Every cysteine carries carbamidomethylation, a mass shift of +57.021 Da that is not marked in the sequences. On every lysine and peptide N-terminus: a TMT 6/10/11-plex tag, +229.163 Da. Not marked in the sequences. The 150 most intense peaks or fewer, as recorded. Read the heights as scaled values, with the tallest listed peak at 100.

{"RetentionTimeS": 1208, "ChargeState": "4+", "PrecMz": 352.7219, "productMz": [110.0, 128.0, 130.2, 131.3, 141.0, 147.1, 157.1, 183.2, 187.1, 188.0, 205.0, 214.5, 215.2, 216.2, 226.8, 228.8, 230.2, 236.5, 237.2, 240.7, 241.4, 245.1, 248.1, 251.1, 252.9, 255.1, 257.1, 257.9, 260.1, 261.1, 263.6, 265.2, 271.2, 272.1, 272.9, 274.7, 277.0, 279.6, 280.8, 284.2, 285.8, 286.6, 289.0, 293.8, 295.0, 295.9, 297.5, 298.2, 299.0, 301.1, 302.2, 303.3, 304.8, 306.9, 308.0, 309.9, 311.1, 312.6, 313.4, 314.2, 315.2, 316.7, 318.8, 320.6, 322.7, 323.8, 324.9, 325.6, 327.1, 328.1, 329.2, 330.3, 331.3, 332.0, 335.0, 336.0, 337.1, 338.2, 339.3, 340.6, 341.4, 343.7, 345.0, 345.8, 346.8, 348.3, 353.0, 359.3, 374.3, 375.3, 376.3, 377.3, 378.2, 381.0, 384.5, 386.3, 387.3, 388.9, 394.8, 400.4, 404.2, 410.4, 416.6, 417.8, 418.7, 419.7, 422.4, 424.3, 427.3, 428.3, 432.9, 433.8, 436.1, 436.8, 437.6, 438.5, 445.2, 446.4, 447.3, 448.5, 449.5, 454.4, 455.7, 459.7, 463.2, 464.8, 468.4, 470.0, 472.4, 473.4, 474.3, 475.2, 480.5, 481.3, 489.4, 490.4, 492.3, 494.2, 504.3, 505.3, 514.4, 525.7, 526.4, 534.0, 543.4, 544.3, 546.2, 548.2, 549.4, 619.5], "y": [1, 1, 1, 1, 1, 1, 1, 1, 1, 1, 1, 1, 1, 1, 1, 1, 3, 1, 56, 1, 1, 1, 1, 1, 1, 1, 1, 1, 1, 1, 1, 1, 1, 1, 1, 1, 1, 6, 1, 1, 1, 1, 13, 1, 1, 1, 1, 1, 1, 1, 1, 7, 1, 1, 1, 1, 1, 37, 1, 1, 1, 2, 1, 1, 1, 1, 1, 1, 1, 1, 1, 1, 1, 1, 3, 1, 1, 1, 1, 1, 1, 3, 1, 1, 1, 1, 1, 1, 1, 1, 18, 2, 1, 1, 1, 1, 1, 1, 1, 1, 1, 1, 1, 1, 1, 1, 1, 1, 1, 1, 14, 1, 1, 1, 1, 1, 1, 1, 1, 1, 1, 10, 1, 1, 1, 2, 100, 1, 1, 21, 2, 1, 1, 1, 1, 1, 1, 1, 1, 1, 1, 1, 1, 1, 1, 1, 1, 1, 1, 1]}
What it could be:
1. IHRPMAPK (0.99)
Modified residues: only the fixed ones
Calculated monoisotopic mass: 1406.8586 Da
Mass error: -0.1 ppm
Share of listed intensity explained: 79%
Backbone bonds with an ion: 4 of 7
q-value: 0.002
Protein: CUE domain-containing protein 2 (CUEDC2, Q9H467)
Position in protein: 231-238
Protein's organism: Homo sapiens
Measured neutral mass: 1406.858 Da
Residues the ladder does not order: I1-H2, R3-M5
Fragment assignments: 376.3 [y1] | 473.4 [y2] | 237.2 [y2++] | 464.8 [y6++] | 432.9 [b5++] | 289.0 [b5+++] | 468.4 [b6++] | 312.6 [b6+++] | 377.3 [y1 13C] | 474.3 [y2 13C]

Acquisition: The biological material was derived from Homo sapiens. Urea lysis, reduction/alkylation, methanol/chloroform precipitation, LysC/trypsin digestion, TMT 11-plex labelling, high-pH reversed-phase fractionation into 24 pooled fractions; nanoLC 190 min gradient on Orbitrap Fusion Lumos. Sample details: run type: fraction series; strain: Jurkat; material: cells; health: T-cell acute lymphoblastic leukemia cell line; time: 4 hours; tmt channels: vehicle (DMSO) x3, ALV1 1 µM, ALV2 1 µM; fraction: 8. Proteins were digested with trypsin. Measured on Orbitrap Fusion Lumos (CID). Fragment masses are of low resolution, good to about 0.5 m/z.